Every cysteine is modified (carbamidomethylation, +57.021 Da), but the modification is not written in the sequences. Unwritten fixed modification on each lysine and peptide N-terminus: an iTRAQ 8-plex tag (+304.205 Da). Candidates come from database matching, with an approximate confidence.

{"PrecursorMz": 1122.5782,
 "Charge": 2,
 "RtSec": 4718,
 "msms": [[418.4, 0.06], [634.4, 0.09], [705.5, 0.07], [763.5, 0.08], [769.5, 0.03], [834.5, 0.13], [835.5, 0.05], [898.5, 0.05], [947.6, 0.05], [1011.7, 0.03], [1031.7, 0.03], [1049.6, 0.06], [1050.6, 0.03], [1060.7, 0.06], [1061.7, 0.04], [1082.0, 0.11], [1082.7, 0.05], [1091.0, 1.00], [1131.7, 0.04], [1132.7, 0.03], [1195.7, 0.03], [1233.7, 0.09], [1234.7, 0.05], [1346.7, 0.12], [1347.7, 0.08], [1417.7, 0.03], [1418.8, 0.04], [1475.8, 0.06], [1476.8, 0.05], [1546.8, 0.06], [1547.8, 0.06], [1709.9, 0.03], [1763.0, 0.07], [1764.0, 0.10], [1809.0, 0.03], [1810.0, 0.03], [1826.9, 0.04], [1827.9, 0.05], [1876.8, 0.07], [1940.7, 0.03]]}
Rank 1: LSEEASQALIEAYVNM[Oxidation]R
Reliability: 99%
Not ruled out: n/a
Modified residues: oxidation on M16
Precursor mass error: +0.4 ppm
Intensity explained: 42%
Backbone bonds with an ion: 10 of 16
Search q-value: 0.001
Source protein: DNA replication licensing factor MCM4 (Mcm4, A6JSR9)
Location: 701-717
Observed mass: 2243.142 Da
Residues the ladder does not order: S2-E3, S6-Q7, A8-L9, V14-R17
Identified fragments: [(418.4, "b1"), (634.4, "b3"), (763.5, "b4"), (769.5, "y6"), (834.5, "b5"), (835.5, "b5 isotope"), (898.5, "y7"), (1011.7, "y8"), (1031.7, "b7-H2O"), (1049.6, "b7"), (1050.6, "b7 isotope"), (1195.7, "y10"), (1233.7, "b9"), (1234.7, "b9 isotope"), (1346.7, "b10"), (1347.7, "b10 isotope"), (1475.8, "b11"), (1476.8, "b11 isotope"), (1546.8, "b12"), (1547.8, "b12 isotope"), (1709.9, "b13"), (1826.9, "y16"), (1827.9, "y16 isotope")]

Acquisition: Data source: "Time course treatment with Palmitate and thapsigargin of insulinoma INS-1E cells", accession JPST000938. Source organism: Rattus rattus. Conditions of this sample: material: INS-1E insulinoma cells; strain: INS-1E. The proteins underwent trypsin digestion. The instrument was LTQ Orbitrap Velos, and the fragmentation method was CID. MS2 resolution: low (0.5 m/z tolerance).